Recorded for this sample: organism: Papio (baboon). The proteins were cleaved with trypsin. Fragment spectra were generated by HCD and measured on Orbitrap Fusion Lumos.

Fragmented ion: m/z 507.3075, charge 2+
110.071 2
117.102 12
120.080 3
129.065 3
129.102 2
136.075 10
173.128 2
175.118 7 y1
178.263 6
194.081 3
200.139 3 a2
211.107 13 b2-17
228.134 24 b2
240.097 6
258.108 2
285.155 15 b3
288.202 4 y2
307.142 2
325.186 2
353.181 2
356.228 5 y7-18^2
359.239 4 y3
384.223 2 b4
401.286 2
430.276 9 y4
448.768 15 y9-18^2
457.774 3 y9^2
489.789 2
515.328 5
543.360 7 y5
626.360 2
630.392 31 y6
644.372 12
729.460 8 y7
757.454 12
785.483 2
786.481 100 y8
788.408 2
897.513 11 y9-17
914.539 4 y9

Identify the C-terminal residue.
Arginine, written R.

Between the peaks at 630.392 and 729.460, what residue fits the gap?
Gap: 99.068 | Match: valine (V) | Residue mass: 99.068

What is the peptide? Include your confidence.
VQGVSLAALR
Probability correct: 0.99
Probable co-eluting peptide: EQIENLLR [z=2] - b2 258.108, y3 401.286, y4 515.328, y5 644.372, y6 757.454